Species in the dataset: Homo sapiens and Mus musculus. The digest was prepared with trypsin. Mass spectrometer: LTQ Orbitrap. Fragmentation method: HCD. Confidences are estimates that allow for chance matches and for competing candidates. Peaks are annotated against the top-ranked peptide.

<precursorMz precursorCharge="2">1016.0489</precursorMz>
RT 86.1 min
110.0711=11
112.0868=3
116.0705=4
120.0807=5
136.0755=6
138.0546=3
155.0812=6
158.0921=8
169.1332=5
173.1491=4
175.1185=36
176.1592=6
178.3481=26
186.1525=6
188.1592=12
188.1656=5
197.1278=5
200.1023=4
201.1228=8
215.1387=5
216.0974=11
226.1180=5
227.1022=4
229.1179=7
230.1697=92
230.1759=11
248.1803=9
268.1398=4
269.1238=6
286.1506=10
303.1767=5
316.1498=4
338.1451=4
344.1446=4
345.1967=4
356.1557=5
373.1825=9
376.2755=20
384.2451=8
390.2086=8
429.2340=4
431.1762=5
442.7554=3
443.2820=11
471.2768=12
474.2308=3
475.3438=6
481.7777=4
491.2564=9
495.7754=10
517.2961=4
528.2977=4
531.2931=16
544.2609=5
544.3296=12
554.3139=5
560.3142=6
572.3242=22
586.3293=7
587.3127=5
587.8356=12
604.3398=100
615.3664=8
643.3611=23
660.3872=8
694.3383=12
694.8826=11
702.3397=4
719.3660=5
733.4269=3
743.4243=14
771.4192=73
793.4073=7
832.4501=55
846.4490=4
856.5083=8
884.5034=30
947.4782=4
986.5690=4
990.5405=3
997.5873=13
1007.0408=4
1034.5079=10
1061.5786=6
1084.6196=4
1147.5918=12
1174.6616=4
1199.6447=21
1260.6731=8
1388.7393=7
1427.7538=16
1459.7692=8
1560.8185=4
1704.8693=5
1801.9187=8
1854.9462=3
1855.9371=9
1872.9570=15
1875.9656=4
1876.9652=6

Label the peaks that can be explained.
175.1185 y1, 303.1767 y2, 390.2086 y3, 491.2564 y4, 604.3398 y5, 719.3660 y6, 832.4501 y7, 947.4782 y8, 1034.5079 y9, 1147.5918 y10, 1260.6731 y11, 1388.7393 y12, 1459.7692 y13, 1560.8185 y14, 1704.8693 y16, 384.2451 b2, 471.2768 b3, 572.3242 b4, 643.3611 b5, 771.4192 b6, 884.5034 b7, 997.5873 b8, 1084.6196 b9, 1199.6447 b10, 1427.7538 b12, 158.0921 y1-17, 286.1506 y2-17, 373.1825 y3-17, 474.2308 y4-17, 586.3293 y5-18, 587.3127 y5-17, 702.3397 y6-17, 554.3139 b4-18, 443.2820 a3, 544.3296 a4, 615.3664 a5, 743.4243 a6, 856.5083 a7, 1007.0408 precursor-18(2+), 197.1278 int(LT-18), 200.1023 int(AQ), 201.1228 int(LS), 215.1387 int(LT), 216.0974 int(SQ), 229.1179 int(DL), 316.1498 int(LSD), 344.1446 int(DLD), 429.2340 int(ILSD), 431.1762 int(SDLD), 112.0868 imm R-17, 230.1697 whole tag

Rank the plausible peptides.
1. [TMT6plex]-PGSTAQILSDLDLTSQR (secure)

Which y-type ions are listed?
y1, y2, y3, y4, y5, y6, y7, y8, y9, y10, y11, y12, y13, y14 and y16.

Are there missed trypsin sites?
Zero missed sites.

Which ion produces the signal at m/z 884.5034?
m/z: 884.5034 | Ion: b7 | Description: the first 7 residues (PGSTAQI), charge 1+